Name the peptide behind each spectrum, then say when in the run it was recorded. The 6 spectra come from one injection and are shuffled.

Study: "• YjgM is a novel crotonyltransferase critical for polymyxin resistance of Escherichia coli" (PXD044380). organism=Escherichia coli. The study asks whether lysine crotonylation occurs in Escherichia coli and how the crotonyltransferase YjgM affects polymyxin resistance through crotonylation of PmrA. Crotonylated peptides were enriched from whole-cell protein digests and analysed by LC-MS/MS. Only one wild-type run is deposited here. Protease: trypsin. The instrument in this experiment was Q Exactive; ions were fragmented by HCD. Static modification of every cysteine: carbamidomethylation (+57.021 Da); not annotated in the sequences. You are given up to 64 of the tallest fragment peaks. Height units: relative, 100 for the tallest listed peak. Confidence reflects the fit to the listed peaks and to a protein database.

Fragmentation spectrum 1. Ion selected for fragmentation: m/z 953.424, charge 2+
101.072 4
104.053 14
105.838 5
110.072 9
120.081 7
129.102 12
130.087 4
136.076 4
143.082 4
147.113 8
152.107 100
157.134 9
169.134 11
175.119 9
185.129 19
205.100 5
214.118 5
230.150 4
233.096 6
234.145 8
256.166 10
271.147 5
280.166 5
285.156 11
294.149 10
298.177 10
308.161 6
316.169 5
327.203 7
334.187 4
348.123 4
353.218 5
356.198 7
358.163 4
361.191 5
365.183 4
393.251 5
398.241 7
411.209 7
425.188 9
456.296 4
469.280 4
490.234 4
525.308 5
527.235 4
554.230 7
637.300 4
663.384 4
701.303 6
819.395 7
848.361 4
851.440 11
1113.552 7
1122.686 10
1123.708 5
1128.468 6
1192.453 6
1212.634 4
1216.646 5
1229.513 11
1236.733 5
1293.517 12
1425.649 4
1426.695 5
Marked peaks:
147.11,y1
294.15,y2
425.19,y3
554.23,y4
701.30,y5
848.36,y6
1192.45,y9
1293.52,y10
185.13,b2
316.17,b3
129.10,y1-H2O
130.09,y1-NH3
230.15,y2-CH4SO
361.19,y3-CH4SO
490.23,y4-CH4SO
637.30,y5-CH4SO
1128.47,y9-CH4SO
1229.51,y10-CH4SO
157.13,a2
104.05,immonium M
120.08,immonium F
Leading candidate: LAMTK(+68.03)TNDDFFEMM(+15.99)K
Confidence in the match: probable
Other contenders: LAMTK(+68.03)TNDDFFEM(+15.99)MK - outside chance
The fragments leave the site open.
Eluted at 36.0 min

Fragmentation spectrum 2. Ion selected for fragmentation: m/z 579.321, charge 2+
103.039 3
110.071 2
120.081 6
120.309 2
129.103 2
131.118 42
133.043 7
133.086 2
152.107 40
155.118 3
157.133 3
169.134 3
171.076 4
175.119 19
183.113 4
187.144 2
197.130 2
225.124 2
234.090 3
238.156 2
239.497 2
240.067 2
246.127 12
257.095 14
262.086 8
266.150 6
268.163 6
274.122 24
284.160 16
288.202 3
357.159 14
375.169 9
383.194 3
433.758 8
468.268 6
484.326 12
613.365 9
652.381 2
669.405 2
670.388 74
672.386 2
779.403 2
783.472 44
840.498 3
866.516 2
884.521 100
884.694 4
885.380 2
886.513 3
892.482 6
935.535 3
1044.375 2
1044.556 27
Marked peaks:
175.12,y1
288.20,y2
484.33,y3
613.37,y4
670.39,y5
783.47,y6
884.52,y7
1044.56,y8
274.12,b2
375.17,b3
652.38,y5-H2O
866.52,y7-H2O
433.76,y7-H2O^2
357.16,b3-H2O
246.13,a2
234.09,int(CT-CO)
262.09,int(CT)
383.19,int(GEK(+68.03))
133.04,immonium C(cam)
Leading candidate: ICTLGEK(+68.03)LR
Confidence in the match: secure
Other contenders: nothing close
Eluted at 21.0 min

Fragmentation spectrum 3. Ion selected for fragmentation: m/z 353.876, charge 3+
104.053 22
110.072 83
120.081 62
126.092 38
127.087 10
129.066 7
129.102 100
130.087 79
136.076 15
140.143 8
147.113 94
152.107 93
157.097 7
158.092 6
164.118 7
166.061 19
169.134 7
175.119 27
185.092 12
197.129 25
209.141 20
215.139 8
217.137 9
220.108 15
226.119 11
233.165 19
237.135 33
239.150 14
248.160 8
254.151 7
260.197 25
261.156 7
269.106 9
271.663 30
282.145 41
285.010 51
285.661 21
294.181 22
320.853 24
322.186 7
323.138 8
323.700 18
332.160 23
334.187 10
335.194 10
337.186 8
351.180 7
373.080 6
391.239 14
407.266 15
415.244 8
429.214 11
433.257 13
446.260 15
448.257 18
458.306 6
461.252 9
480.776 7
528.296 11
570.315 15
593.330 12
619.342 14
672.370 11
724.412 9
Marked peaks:
147.11,y1
260.20,y2
391.24,y3
528.30,y4
724.41,y5
480.78,y7^2
320.85,y7^3
237.14,b2
335.19,b5^2
129.10,y1-H2O
130.09,y1-NH3
448.26,b7-H2O^2
209.14,a2
433.26,int(HVK(+68.03))
570.32,int(HVK(+68.03)H)
104.05,immonium M
110.07,immonium H
Leading candidate: VHVK(+68.03)HMLK
Confidence in the match: secure
Other contenders: nothing close
Eluted at 6.0 min

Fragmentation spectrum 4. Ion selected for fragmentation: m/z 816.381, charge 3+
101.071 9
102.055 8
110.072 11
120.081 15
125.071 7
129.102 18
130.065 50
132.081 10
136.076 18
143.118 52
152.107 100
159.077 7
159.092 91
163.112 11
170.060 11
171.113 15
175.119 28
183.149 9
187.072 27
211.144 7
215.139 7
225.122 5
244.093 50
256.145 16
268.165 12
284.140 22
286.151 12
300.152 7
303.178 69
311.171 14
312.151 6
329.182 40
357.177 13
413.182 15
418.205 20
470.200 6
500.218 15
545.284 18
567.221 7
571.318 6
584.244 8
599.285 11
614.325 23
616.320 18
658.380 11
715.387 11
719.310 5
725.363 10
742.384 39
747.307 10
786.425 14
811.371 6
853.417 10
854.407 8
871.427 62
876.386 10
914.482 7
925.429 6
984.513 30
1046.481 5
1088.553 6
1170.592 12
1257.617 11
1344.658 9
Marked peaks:
175.12,y1
303.18,y2
418.21,y3
614.33,y4
742.38,y5
871.43,y6
984.51,y7
1170.59,y8
1257.62,y9
1344.66,y10
187.07,b2
244.09,b3
357.18,b4
286.15,y2-NH3
725.36,y5-NH3
853.42,y6-H2O
854.41,y6-NH3
159.08,a2
329.18,a4
143.12,int(GI-CO)
171.11,int(GI)
183.15,int(IP-CO)
211.14,int(IP)
256.15,int(PW-CO)
268.17,int(GIP)
284.14,int(PW)
413.18,int(PWE)
470.20,int(PWEG)
584.24,int(PWEGN)
747.31,int(PWEGNY)
101.07,immonium Q
102.06,immonium E
136.08,immonium Y
159.09,immonium W
Leading candidate: GEGIPWEGNYSSWLEQK(+68.03)DQR
Confidence in the match: secure
Other contenders: nothing close
Eluted at 45.3 min

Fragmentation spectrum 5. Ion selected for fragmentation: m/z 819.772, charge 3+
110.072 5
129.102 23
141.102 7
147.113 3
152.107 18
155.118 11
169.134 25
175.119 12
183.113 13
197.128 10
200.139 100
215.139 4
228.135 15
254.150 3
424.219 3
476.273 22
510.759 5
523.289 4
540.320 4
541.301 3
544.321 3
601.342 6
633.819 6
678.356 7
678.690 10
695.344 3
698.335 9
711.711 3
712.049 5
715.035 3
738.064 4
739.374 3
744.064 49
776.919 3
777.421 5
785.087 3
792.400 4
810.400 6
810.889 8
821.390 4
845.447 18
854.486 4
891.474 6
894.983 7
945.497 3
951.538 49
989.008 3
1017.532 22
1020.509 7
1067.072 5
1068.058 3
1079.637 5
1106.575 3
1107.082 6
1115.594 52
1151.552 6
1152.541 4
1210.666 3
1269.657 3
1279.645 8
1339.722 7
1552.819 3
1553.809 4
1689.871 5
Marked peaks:
175.12,y1
544.32,y5
601.34,y6
854.49,y8
951.54,y9
476.27,y9^2
1079.64,y10
540.32,y10^2
1210.67,y11
1339.72,y12
1552.82,y14
776.92,y14^2
845.45,y15^2
894.98,y16^2
945.50,y17^2
1017.53,y19^2
1067.07,y20^2
711.71,y20^3
1115.59,y21^2
744.06,y21^3
228.14,b2
1106.58,b21^2
1107.08,y21-NH3^2
200.14,a2
169.13,int(PV-CO)
197.13,int(PV)
254.15,int(GK(+68.03))
541.30,int(PVGSTV)
110.07,immonium H
712.05,y20^3+i
777.42,y14^2+i
Leading candidate: NIPVGSTVHNVEMKPGK(+68.03)GGQLAR
Confidence in the match: secure
Other contenders: nothing close
Eluted at 18.7 min

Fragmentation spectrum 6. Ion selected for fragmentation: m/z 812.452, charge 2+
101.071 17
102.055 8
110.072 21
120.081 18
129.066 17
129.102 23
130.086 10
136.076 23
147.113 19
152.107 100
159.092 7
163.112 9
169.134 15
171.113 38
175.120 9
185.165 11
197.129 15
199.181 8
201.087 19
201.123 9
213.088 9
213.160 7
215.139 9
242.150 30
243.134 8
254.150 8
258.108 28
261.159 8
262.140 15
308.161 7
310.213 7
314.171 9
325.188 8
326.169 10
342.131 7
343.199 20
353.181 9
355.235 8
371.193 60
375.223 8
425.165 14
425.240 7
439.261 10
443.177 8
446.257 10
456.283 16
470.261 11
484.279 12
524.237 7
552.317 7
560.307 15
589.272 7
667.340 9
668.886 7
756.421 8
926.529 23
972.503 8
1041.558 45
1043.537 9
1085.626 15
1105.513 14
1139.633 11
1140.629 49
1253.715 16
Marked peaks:
147.11,y1
262.14,y2
375.22,y3
446.26,y4
560.31,y5
756.42,y6
926.53,y8
1041.56,y9
1140.63,y10
1253.72,y11
171.11,b2
242.15,b3
371.19,b4
484.28,b5
129.10,y1-H2O
130.09,y1-NH3
353.18,b4-H2O
343.20,a4
456.28,a5
258.11,int(GAE)
314.17,int(AEI)
102.06,immonium E
Leading candidate: LGAEIVDLGK(+68.03)NALDK
Confidence in the match: secure
Other contenders: nothing close
Eluted at 38.8 min